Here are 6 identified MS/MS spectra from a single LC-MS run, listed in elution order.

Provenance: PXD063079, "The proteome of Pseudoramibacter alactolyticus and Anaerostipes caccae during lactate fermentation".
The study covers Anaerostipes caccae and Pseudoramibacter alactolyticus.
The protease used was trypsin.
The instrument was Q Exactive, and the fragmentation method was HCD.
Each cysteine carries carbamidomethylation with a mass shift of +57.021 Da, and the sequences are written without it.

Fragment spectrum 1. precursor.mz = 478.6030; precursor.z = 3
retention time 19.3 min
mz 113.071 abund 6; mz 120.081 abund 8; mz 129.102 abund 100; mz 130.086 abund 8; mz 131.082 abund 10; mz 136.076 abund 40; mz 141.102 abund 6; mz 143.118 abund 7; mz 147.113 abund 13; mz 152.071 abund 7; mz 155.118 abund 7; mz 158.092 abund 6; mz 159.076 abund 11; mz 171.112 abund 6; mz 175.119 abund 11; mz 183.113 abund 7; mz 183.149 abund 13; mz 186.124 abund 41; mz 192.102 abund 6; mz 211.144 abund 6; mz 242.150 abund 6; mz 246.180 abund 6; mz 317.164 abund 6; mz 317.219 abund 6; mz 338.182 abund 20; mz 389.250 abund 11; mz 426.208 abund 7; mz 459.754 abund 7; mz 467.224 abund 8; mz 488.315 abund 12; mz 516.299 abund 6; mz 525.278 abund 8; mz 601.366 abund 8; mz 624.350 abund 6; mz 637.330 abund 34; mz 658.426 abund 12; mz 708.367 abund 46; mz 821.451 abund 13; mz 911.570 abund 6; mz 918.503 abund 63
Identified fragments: 175.119 = y1 +R, 338.182 = y2 +Y, 467.224 = y3 +E, 637.330 = y5 +GL, 708.367 = y6 +A, 821.451 = y7 +L, 918.503 = y8 +P, 459.754 = y8++, 516.299 = b5, 158.092 = y1-NH3, 183.113 = b2-NH3, 143.118 = int GL-CO, 171.112 = int GL, 183.149 = int PL-CO, 186.124 = int GK, 211.144 = int PL, 242.150 = int LAG, 317.164 = int MGK, 136.076 = imm(Y)
Likeliest peptide: KAMGKPLAGLEYR
Probability correct: 99%
Calculated monoisotopic mass: 1432.7861 Da | Precursor mass error: +0.8 ppm | Organism: Pseudoramibacter alactolyticus

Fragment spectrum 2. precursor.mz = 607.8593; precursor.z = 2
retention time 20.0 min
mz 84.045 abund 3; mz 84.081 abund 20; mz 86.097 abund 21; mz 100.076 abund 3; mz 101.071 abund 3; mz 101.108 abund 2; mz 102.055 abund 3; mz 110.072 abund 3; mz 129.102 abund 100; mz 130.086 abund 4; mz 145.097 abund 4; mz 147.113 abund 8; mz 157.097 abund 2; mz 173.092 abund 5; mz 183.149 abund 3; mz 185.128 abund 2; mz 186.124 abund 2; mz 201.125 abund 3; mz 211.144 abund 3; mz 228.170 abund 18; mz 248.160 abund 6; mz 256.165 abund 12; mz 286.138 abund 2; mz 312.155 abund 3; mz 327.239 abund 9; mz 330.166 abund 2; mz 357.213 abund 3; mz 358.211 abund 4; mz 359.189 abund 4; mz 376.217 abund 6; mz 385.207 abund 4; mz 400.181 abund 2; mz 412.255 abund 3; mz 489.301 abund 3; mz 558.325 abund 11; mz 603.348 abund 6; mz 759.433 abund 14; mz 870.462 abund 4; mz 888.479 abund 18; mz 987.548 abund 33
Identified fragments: 147.113 = y1 +K, 248.160 = y2 +T, 376.217 = y3 +Q, 489.301 = y4 +I, 603.348 = y5 +N, 759.433 = y7 +GV, 888.479 = y8 +E, 987.548 = y9 +V, 558.325 = y10++ +K, 228.170 = b2 +VK, 327.239 = b3 +V, 129.102 = y1-H2O, 130.086 = y1-NH3, 358.211 = y3-H2O, 359.189 = y3-NH3, 870.462 = y8-H2O, 211.144 = b2-NH3, 157.097 = int GV, 286.138 = int VEG, 357.213 = int KVE, 385.207 = int VEGV, 400.181 = int EGVN, 84.045 = imm(E-H2O), 84.081 = imm(K-NH3), 86.097 = imm(L/I), 101.071 = imm(Q), 101.108 = imm(K), 102.055 = imm(E)
Likeliest peptide: VKVEGVNIQTK
Probability correct: 99%
Calculated monoisotopic mass: 1213.7030 Da | Precursor mass error: +0.8 ppm | Organism: Pseudoramibacter alactolyticus

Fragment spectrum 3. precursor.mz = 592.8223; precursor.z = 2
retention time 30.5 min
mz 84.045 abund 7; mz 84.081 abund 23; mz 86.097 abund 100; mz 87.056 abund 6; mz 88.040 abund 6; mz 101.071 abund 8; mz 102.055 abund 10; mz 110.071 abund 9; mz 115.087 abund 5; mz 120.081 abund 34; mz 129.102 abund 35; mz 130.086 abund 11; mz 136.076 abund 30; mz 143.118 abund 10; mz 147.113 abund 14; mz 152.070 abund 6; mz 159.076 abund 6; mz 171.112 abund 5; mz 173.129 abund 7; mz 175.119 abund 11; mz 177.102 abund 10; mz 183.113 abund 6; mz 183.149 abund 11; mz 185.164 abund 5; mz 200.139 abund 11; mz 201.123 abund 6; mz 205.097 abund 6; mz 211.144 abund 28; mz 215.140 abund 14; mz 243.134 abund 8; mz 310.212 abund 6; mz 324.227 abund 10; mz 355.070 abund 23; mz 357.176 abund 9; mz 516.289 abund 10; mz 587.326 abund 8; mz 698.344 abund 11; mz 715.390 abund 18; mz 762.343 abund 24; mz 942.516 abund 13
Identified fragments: 147.113 = y1 +K, 762.343 = y7, 211.144 = b2 +LP, 324.227 = b3 +L, 129.102 = y1-H2O, 130.086 = y1-NH3, 698.344 = y7-CH4SO, 183.149 = a2, 310.212 = int PLV, 84.045 = imm(E-H2O), 84.081 = imm(K-NH3), 86.097 = imm(L/I), 87.056 = imm(N), 102.055 = imm(E)
Likeliest peptide: LPLVPM[Oxidation]GEANK
Probability correct: 90%
Calculated monoisotopic mass: 1183.6271 Da | Precursor mass error: +2.5 ppm | Organism: Pseudoramibacter alactolyticus

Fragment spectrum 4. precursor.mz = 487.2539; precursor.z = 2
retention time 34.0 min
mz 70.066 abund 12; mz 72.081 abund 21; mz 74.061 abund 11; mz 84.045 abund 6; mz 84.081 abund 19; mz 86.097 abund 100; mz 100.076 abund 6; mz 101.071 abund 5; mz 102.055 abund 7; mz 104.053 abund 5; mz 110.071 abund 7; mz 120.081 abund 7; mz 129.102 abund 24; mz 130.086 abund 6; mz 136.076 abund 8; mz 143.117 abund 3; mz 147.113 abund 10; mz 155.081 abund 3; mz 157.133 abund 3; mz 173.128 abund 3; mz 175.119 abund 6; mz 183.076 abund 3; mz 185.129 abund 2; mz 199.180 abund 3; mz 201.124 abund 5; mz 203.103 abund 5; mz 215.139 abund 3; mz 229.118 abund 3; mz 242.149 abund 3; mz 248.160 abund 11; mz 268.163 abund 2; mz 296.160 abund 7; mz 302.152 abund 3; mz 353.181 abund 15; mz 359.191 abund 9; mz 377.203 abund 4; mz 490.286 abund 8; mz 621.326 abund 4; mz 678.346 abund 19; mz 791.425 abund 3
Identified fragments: 147.113 = y1 +K, 248.160 = y2 +T, 377.203 = y3 +E, 490.286 = y4 +I, 621.326 = y5 +M, 678.346 = y6 +G, 791.425 = y7 +L, 183.076 = b2 +[Gln->pyro-Glu]-QA, 296.160 = b3 +L, 353.181 = b4 +G, 129.102 = y1-H2O, 130.086 = y1-NH3, 359.191 = y3-H2O, 84.045 = a1, 155.081 = a2, 268.163 = a3, 157.133 = int AL-CO, 185.129 = int AL, 242.149 = int ALG, 302.152 = int LGM, 74.061 = imm(T), 84.081 = imm(K-NH3), 86.097 = imm(L/I), 101.071 = imm(Q), 102.055 = imm(E), 104.053 = imm(M)
Likeliest peptide: [Gln->pyro-Glu]-QALGMIETK
Probability correct: 99%
Calculated monoisotopic mass: 972.4950 Da | Precursor mass error: -1.8 ppm | Organism: Pseudoramibacter alactolyticus

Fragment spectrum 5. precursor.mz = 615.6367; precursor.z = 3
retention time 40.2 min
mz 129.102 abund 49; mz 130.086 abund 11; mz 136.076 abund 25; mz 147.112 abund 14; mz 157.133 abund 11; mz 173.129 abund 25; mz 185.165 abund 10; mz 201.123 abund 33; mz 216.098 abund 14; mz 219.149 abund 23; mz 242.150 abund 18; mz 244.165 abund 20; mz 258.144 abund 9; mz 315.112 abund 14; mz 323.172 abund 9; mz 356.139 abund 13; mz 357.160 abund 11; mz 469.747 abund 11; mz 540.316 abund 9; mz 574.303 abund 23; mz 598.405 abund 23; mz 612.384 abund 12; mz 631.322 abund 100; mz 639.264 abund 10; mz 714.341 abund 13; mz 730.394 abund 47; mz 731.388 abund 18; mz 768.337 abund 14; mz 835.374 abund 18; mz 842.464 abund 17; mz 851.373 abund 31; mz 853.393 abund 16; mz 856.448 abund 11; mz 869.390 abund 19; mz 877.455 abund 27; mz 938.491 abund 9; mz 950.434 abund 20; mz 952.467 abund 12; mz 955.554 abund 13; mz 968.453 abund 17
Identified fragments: 147.112 = y1 +K, 574.303 = y5, 631.322 = y6 +G, 730.394 = y7 +V, 877.455 = y8 +F, 768.337 = b7, 869.390 = b8 +T, 968.453 = b9 +V, 129.102 = y1-H2O, 130.086 = y1-NH3, 201.123 = y2-NH3, 851.373 = b8-H2O, 950.434 = b9-H2O, 315.112 = int GPC, 357.160 = int PCV
Likeliest peptide: SM[Oxidation]HPDALTVFVGPCVAK
Probability correct: 90%
Calculated monoisotopic mass: 1843.8961 Da | Precursor mass error: -4.2 ppm | Organism: Pseudoramibacter alactolyticus

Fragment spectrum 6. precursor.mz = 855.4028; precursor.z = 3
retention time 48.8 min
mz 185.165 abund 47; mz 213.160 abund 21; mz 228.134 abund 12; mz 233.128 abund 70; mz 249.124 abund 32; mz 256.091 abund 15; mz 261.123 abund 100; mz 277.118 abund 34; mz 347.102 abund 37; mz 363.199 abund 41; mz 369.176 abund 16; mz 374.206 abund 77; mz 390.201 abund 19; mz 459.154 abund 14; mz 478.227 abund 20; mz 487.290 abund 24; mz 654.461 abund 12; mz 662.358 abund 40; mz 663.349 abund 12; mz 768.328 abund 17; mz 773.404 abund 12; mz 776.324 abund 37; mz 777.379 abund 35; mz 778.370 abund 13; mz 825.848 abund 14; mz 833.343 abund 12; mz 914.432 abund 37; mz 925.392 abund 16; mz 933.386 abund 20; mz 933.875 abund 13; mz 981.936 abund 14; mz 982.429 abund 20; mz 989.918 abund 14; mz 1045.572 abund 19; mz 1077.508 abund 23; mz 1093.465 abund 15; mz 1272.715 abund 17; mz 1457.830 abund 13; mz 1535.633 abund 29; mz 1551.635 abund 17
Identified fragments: 363.199 = y3 +TSR, 478.227 = y4 +D, 662.358 = y6 +AL, 777.379 = y7 +D, 914.432 = y8 +H, 1077.508 = y9 +Y, 1551.635 = y13, 776.324 = y13++, 833.343 = y14++ +N, 933.386 = y16++ +AE, 989.918 = y17++ +L, 213.160 = b2 +LV, 185.165 = a2, 374.206 = int PYL, 487.290 = int PYLL
Likeliest peptide: LVPYLLAENPDM[Oxidation]DYHDALDTSR
Probability correct: 99%
Calculated monoisotopic mass: 2563.1901 Da | Precursor mass error: -1.4 ppm | Organism: Pseudoramibacter alactolyticus